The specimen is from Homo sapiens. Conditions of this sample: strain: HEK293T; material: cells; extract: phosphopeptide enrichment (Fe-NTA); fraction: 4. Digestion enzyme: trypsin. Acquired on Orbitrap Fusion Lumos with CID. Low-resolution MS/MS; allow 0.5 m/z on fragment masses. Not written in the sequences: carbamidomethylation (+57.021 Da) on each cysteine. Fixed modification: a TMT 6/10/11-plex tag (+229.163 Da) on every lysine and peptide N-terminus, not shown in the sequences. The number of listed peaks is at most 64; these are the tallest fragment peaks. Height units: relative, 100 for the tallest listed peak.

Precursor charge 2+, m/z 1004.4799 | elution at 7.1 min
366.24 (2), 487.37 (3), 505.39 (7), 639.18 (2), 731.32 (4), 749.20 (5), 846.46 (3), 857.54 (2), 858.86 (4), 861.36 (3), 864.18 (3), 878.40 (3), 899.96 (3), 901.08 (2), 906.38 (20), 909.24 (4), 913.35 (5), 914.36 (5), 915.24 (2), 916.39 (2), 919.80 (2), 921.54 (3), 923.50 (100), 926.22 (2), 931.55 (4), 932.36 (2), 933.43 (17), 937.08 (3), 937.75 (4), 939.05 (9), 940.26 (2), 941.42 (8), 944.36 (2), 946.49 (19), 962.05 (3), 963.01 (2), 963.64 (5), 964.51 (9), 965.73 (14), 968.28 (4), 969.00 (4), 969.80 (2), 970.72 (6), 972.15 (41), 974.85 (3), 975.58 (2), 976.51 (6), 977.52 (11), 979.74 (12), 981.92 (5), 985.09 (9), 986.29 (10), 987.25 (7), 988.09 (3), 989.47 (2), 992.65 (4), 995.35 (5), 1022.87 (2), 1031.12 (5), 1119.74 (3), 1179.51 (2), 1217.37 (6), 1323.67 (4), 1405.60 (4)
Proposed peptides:
1. QKM[+15.9949]DS[+79.9663]DEDEK: fairly confident
Theoretical neutral mass: 2006.9476 Da
Precursor error: -1.2 ppm
Bond coverage: 4 of 9
Species: Homo sapiens
Assignments: 505.39 (y2+), 749.20 (y4+), 864.18 (y5+), 977.52 (b4+), 731.32 (y4-H2O+), 846.46 (y5-H2O+), 933.43 (y6-H3PO4+), 1405.60 (b8-H3PO4+)